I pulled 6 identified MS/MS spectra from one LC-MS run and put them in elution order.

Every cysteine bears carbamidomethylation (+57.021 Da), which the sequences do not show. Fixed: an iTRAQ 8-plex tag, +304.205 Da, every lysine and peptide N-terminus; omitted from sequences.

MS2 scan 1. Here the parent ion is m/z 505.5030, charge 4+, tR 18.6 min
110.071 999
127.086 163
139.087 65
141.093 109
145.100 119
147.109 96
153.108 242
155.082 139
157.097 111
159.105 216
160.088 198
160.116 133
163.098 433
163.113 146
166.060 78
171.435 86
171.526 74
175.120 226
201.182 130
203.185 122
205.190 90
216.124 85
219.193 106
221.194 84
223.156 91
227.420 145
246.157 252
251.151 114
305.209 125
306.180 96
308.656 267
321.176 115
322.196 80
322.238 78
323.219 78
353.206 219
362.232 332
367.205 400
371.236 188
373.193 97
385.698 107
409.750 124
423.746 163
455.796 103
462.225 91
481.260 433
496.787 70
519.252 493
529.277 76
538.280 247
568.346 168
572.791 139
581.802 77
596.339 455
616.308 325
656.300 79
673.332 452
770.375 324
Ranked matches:
#1 GPHHLDNSSPGPGSEAR 99%
Mass error: -2.2 ppm
Bonds covered: 14 of 16
Peak annotations: 110.071 = immonium H | 519.252 = y5 | 596.339 = b3 | 673.332 = y7 | 481.260 = b6^2+ | 367.205 = b4^2+ | 362.232 = b1 | 616.308 = y6 | 770.375 = y8 | 308.656 = y6^2+ | 246.157 = y2 | 538.280 = b7^2+ | 175.120 = y1 | 568.346 = a3 | 127.086 = internal PG-CO | 423.746 = b5^2+ | 572.791 = b8-H2O^2+ | 155.082 = internal PG | 321.176 = b6^3+ | 251.151 = internal HL | 385.698 = y8^2+ | 223.156 = internal HL-CO | 462.225 = y4 | 656.300 = y7-NH3 | 581.802 = b8^2+ | 529.277 = b7-H2O^2+

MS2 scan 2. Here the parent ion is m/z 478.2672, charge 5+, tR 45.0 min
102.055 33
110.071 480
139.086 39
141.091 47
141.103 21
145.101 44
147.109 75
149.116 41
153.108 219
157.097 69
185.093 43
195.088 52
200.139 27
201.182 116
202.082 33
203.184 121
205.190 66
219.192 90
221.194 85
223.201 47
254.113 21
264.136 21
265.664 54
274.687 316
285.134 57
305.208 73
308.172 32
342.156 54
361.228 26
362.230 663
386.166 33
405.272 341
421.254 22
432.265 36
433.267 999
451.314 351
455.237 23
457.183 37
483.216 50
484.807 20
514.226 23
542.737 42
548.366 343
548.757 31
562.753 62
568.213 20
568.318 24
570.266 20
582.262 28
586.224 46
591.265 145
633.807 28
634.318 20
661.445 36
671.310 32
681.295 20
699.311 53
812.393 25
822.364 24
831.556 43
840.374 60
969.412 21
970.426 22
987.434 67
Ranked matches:
#1 GAPPSSNIEDFHGLLPK 90%
Mass error: -4.6 ppm
Bonds covered: 7 of 16
Peak annotations: 433.267 = b2 | 362.230 = b1 | 110.071 = immonium H | 451.314 = y1 | 548.366 = y2 | 405.272 = a2 | 274.687 = y2^2+ | 305.208 = cleaved tag | 285.134 = internal FH | 483.216 = internal PPSSN | 831.556 = y5 | 661.445 = y3 | 102.055 = immonium E | 386.166 = internal PSSN | 202.082 = internal SN | 455.237 = internal FHGL | 421.254 = internal HGLL | 484.807 = y6^2+

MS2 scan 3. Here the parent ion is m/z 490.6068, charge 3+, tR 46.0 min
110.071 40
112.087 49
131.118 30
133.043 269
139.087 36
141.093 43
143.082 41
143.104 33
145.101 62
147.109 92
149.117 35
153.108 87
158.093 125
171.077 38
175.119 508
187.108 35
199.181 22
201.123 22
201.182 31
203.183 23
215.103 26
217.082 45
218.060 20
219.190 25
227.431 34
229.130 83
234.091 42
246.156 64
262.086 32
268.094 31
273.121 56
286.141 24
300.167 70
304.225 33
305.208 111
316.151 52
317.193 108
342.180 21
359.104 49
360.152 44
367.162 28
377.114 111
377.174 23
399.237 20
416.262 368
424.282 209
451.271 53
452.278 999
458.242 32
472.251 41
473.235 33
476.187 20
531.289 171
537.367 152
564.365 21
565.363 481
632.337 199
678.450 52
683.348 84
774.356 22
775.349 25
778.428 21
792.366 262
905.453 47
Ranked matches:
#1 FLICTDVAAR 99%
Mass error: -2.0 ppm
Bonds covered: 9 of 9
Peak annotations: 452.278 = b1 | 175.119 = y1 | 565.363 = b2 | 416.262 = y4 | 133.043 = immonium C(cam) | 792.366 = y7 | 424.282 = a1 | 632.337 = y6 | 531.289 = y5 | 537.367 = a2 | 158.093 = y1-NH3 | 377.114 = internal CTD | 317.193 = y3 | 229.130 = y2-NH3 | 300.167 = y3-NH3 | 246.156 = y2 | 678.450 = b3 | 316.151 = internal TDV | 112.087 = immonium R-NH3 | 359.104 = internal CTD-H2O | 905.453 = y8 | 217.082 = internal TD | 234.091 = internal CT-CO | 143.082 = internal AA | 187.108 = internal DV-CO | 262.086 = internal CT | 215.103 = internal DV | 775.349 = y7-NH3 | 286.141 = internal DVA | 774.356 = y7-H2O | 399.237 = y4-NH3

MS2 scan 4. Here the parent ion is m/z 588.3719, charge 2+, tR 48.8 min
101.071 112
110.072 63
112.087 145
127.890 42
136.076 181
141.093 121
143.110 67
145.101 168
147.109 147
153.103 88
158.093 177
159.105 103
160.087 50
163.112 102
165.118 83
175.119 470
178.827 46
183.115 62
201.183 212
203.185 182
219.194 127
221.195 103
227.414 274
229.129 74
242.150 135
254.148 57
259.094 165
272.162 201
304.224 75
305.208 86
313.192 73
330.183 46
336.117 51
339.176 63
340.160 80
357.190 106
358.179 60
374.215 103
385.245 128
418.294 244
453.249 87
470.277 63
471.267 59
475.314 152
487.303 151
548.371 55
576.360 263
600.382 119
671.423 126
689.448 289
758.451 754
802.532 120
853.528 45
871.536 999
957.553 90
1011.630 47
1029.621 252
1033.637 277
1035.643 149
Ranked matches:
#1 ISALLQAR 99%
Mass error: -4.1 ppm
Bonds covered: 6 of 7
Peak annotations: 758.451 = y7 | 175.119 = y1 | 689.448 = b4 | 576.360 = b3 | 418.294 = b1 | 272.162 = internal SAL | 158.093 = y1-NH3 | 487.303 = y4 | 112.087 = immonium R-NH3 | 385.245 = internal SALL | 671.423 = y6 | 802.532 = b5 | 600.382 = y5 | 101.071 = immonium Q | 357.190 = y3-NH3 | 374.215 = y3 | 229.129 = y2-NH3 | 470.277 = y4-NH3 | 254.148 = internal SAL-H2O | 548.371 = a3

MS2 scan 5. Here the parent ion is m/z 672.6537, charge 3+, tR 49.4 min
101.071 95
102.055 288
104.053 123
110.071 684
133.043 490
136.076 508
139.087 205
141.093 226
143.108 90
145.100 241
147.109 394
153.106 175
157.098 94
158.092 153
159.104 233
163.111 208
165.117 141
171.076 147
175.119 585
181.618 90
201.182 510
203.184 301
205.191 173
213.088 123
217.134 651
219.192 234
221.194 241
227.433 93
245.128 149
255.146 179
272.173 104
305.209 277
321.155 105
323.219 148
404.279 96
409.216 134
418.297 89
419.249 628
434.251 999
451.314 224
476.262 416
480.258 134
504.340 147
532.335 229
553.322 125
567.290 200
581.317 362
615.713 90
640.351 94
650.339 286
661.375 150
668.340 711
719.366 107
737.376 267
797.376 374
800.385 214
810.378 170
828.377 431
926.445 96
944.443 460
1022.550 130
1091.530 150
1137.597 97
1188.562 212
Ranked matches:
#1 EFSCPFFETSAAYR 99%
Mass error: -0.4 ppm
Bonds covered: 11 of 13
Peak annotations: 434.251 = b1 | 668.340 = y6 | 175.119 = y1 | 136.076 = immonium Y | 133.043 = immonium C(cam) | 944.443 = y8 | 828.377 = b4 | 797.376 = y7 | 581.317 = b2 | 102.055 = immonium E | 650.339 = b3-H2O | 305.209 = cleaved tag | 800.385 = a4 | 1188.562 = y10 | 567.290 = y5 | 810.378 = b4-H2O | 158.092 = y1-NH3 | 1091.530 = y9 | 409.216 = y3 | 480.258 = y4 | 553.322 = a2 | 321.155 = y2-NH3 | 926.445 = y8-H2O | 640.351 = a3

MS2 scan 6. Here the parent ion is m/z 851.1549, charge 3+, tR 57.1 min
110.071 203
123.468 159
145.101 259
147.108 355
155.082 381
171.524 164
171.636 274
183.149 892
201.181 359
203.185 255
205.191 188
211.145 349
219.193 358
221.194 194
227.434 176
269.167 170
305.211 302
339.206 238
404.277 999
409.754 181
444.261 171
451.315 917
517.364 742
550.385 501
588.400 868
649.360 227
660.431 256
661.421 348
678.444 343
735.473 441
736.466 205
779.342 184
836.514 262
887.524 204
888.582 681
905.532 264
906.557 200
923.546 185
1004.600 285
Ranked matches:
#1 VLAFTSVGDGPLSDPIQVK 99%
Mass error: -3.5 ppm
Bonds covered: 10 of 18
Peak annotations: 404.277 = b1 | 451.315 = y1 | 183.149 = internal PL-CO | 588.400 = b3 | 517.364 = b2 | 888.582 = y5 | 550.385 = y2 | 735.473 = b4 | 155.082 = internal GP | 211.145 = internal PL | 661.421 = y3-NH3 | 678.444 = y3 | 305.211 = cleaved tag | 1004.600 = b7-H2O | 905.532 = b6-H2O | 836.514 = b5 | 660.431 = y3-H2O | 923.546 = b6

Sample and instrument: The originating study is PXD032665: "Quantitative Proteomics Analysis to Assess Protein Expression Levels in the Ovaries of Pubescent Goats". The sample material stems from Capra hircus. Sample details: strain: Anhui white goat; material: ovary; itraq mix: prepubertal and pubertal ovaries. The proteins were cleaved with trypsin. Instrument for these spectra: Q Exactive HF.